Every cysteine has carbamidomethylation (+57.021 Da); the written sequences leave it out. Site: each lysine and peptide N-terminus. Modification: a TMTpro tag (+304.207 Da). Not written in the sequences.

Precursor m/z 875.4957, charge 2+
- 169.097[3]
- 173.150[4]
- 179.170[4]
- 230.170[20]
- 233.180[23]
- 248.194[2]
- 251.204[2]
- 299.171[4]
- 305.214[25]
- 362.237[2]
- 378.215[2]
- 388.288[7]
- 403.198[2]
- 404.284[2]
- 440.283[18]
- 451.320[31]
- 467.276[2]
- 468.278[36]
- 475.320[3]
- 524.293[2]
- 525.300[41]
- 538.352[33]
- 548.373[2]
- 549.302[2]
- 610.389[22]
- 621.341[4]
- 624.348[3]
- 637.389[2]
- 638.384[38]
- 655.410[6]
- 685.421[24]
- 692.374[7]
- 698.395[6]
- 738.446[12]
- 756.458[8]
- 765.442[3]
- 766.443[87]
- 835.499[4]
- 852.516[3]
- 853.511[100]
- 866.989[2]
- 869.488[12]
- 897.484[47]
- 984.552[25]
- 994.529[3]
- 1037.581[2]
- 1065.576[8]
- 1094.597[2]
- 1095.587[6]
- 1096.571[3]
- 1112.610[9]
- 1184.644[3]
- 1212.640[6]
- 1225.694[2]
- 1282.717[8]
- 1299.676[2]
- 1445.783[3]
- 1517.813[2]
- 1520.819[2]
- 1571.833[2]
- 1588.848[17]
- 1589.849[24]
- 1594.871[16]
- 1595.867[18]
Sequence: YGIQMPAFSK
Probability correct: 99%
Theoretical neutral mass: 1748.9781 Da | Mass error: -0.7 ppm | Intensity explained: 76% | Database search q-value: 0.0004 | From protein: Ras GTPase-activating-like protein IQGAP1 (IQGAP1, P46940) | Measured neutral mass: 1748.977 Da | Residues the ladder does not order: none
Marked peaks: int. PA (169.10), int. GIQ (299.17), cleaved tag (305.21), int. PAFS (403.20), a1 (440.28), y1 (451.32), b1 (468.28), b2 (525.30), y2 (538.35), a3 (610.39), b3 (638.38), y3 (685.42), y4-H2O (738.45), y4 (756.46), b4 (766.44), y5-H2O (835.50), y5 (853.51), prec-NH3^2 (866.99), a5 (869.49), b5 (897.48), y6 (984.55), b6 (994.53), a7 (1037.58), b7 (1065.58), y7-H2O (1094.60), y7-NH3 (1095.59), y7 (1112.61), a8 (1184.64), b8 (1212.64), y8 (1225.69), y9 (1282.72), b9 (1299.68)

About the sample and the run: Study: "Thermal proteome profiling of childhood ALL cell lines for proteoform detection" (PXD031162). The sample analysed here came from Homo sapiens. Recorded for this sample: material: cells; health: childhood B cell precursor acute lymphoblastic leukemia; extract: soluble protein after heat treatment; fraction: 56. Protease for the digest: trypsin. These are HCD spectra acquired on Q Exactive HF.